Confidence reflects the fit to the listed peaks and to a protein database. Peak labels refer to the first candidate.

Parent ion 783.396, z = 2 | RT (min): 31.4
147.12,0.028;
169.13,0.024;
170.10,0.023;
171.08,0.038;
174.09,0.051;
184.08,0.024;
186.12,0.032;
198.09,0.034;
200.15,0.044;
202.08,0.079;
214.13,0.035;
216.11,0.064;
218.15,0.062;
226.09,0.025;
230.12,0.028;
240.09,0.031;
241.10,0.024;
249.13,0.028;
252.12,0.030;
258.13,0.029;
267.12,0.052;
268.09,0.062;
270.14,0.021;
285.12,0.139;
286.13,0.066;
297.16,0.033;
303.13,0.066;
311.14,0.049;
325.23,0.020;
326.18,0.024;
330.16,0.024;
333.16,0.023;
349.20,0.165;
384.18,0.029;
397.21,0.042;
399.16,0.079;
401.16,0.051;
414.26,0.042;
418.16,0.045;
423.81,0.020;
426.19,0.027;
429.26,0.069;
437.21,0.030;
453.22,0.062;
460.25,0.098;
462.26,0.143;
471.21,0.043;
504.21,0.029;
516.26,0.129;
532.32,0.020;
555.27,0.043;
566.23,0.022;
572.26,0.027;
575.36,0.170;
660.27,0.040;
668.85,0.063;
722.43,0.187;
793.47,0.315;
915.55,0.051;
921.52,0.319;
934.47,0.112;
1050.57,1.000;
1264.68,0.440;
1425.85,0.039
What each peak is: 174.09 -> a2; 202.08 -> b2; 218.15 -> y2; 285.12 -> b3-H2O; 303.13 -> b3; 349.20 -> y3; 399.16 -> b4-H2O; 575.36 -> y5; 722.43 -> y6; 793.47 -> y7; 921.52 -> y8; 1050.57 -> y9
Rank 1: NSTNVEQAFLLMAK (confident)
Modifications: none | Monoisotopic mass: 1564.7919 Da | Backbone bonds with an ion: 9 of 13 | Residues the ladder does not order: N1-S2, N4-V5, A13-K14

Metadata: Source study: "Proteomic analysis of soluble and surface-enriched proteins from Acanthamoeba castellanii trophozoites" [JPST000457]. Trophozoite soluble and surface-enriched protein fractions separated by SDS-PAGE; excised bands in-gel digested; peptides analysed by nanoESI LC-MS/MS. The sample: organism: Acanthamoeba castellanii; material: trophozoite cells; method: SDS-PAGE gel bands, nanoESI LC-MS/MS. Proteins were proteolysed with trypsin.